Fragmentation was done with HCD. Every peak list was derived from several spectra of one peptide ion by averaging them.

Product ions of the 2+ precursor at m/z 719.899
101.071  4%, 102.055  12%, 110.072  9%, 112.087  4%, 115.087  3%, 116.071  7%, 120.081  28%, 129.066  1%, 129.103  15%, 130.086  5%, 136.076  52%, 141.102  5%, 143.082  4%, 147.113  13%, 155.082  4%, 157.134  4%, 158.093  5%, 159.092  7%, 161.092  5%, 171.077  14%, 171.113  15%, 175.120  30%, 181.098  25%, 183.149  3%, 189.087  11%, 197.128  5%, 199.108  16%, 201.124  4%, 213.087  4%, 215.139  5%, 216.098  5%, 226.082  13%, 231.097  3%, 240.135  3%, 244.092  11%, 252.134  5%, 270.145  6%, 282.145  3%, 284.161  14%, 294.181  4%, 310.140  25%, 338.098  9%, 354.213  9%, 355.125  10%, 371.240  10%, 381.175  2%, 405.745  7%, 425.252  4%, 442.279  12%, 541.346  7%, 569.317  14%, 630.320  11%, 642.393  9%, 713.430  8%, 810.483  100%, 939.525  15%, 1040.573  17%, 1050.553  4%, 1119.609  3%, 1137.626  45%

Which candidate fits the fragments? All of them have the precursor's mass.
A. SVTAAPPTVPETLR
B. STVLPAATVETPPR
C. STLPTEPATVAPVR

C fits best.

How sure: 99%
Fragment annotation: 175.120 (y1 +R), 371.240 (y3 +PV), 442.279 (y4 +A), 541.346 (y5 +V), 642.393 (y6 +T), 713.430 (y7 +A), 810.483 (y8 +P), 405.745 (y8(2+)), 939.525 (y9 +E), 1040.573 (y10 +T), 1137.626 (y11 +P), 569.317 (y11(2+)), 189.087 (b2 +ST), 158.093 (y1-NH3), 354.213 (y3-NH3), 425.252 (y4-NH3), 1119.609 (y11-H2O), 171.077 (b2-H2O), 284.161 (b3-H2O), 1050.553 (b11-H2O), 161.092 (a2), 171.113 (int. VA), 181.098 (int. PT-H2O), 197.128 (int. PV), 199.108 (int. PT), 201.124 (int. TV), 213.087 (int. TE-H2O), 215.139 (int. TL), 231.097 (int. TE), 252.134 (int. PAT-H2O), 270.145 (int. PAT), 102.055 (imm E), 112.087 (imm R-NH3)